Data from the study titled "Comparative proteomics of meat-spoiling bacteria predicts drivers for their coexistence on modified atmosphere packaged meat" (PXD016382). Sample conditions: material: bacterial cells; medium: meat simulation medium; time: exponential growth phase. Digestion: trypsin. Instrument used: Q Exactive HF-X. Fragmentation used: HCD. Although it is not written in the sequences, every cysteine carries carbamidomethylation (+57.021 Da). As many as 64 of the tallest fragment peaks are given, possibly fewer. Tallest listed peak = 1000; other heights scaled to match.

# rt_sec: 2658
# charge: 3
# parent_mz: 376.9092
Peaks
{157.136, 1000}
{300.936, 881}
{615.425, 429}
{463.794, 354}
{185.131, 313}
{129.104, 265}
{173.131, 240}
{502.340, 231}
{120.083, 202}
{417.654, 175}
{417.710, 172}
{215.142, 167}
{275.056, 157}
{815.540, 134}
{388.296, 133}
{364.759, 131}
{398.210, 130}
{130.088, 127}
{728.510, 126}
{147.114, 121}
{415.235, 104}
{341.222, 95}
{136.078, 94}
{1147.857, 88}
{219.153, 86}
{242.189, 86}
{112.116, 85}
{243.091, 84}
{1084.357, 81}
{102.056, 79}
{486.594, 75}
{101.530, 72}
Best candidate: ALESILNLKK, high, 99%
Mods: none; Error: +12.7 ppm; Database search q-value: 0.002; Protein match: Methylenetetrahydrofolate--tRNA-(uracil-5-)-methyltransferase TrmFO (trmFO, A0AAW8RB94); Precursor neutral mass: 1127.706 Da; Stretches of unproven order: A1-L2, L8-K9
Annotation:
ion	m/z
y1	147.114
y3	388.296
y4	502.340
y5	615.425
y6	728.510
y6(2+)	364.759
y7	815.540
b2	185.131
y1-H2O	129.104
y1-NH3	130.088
y8-H2O(2+)	463.794
a2	157.136
int. LK	242.189
int. ILN	341.222
E immonium	102.056